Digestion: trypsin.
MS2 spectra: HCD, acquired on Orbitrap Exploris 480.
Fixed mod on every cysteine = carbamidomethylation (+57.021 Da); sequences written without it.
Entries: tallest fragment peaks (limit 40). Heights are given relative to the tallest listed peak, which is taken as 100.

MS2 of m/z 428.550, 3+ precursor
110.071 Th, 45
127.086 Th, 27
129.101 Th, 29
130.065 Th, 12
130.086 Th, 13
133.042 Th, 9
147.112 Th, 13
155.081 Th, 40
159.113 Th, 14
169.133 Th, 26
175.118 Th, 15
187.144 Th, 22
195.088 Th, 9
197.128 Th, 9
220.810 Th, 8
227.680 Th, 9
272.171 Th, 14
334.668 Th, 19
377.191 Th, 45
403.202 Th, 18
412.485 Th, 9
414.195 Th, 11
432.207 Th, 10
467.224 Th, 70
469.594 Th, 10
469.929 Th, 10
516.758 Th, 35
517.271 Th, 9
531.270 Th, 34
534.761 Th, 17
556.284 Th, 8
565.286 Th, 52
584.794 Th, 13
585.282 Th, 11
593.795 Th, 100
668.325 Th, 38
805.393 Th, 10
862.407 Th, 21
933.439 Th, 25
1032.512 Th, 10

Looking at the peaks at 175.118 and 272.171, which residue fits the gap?
A gap of 97.053 fits proline (P), residue mass 97.053.

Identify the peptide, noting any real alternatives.
PGPVAGHHQMPR
Probability: 99%

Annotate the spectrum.
175.118 y1, 272.171 y2, 531.270 y4, 668.325 y5, 334.668 y5^2+, 805.393 y6, 403.202 y6^2+, 862.407 y7, 933.439 y8, 467.224 y8^2+, 1032.512 y9, 516.758 y9^2+, 565.286 y10^2+, 593.795 y11^2+, 155.081 b2, 377.191 b8^2+, 585.282 y11-NH3^2+, 127.086 a2, 169.133 int(PV-CO), 195.088 int(GH), 197.128 int(PV), 110.071 immonium H

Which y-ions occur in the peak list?
y1, y2, y4, y5, y6, y7, y8, y9, y10 and y11.

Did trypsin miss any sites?
Zero missed sites.